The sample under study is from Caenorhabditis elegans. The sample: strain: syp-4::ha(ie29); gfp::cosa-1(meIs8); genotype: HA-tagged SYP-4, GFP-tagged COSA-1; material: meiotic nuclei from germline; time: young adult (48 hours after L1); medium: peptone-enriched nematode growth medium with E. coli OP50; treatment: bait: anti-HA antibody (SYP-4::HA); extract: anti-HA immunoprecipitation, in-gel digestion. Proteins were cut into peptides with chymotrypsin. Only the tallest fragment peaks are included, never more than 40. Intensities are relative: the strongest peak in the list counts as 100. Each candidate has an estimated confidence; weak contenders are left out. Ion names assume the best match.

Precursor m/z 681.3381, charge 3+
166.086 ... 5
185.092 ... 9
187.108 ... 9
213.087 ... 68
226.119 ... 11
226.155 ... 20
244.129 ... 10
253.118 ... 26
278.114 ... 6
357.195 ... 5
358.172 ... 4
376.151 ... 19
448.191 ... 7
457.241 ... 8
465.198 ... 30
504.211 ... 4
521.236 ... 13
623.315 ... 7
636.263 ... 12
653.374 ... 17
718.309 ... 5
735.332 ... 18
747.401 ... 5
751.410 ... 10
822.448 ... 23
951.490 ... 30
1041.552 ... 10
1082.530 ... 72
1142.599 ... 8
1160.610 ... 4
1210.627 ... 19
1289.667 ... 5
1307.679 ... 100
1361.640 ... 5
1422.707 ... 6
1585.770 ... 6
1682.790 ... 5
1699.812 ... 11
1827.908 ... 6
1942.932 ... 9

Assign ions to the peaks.
* 166.086 = y1 +F
* 623.315 = y5
* 751.410 = y6 +K
* 822.448 = y7 +A
* 951.490 = y8 +E
* 1082.530 = y9 +M
* 1210.627 = y10 +K
* 1307.679 = y11 +P
* 1422.707 = y12 +D
* 1585.770 = y13 +Y
* 1699.812 = y14 +N
* 1827.908 = y15 +K
* 1942.932 = y16 +D
* 457.241 = b4
* 735.332 = b6 +YD
* 1289.667 = y11-H2O
* 1682.790 = y14-NH3
* 718.309 = b6-NH3
* 187.108 = a2
* 185.092 = DP-CO internal
* 213.087 = DP internal
* 226.155 = PK internal
* 244.129 = DK internal
* 278.114 = NY internal
* 357.195 = PKM internal
* 358.172 = DKN internal
* 376.151 = YDP internal
* 521.236 = DKNY internal

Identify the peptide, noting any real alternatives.
VDKNYDPKMEAKRAETF [high]

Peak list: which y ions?
y1, y5, y6, y7, y8, y9, y10, y11, y12, y13, y14, y15 and y16.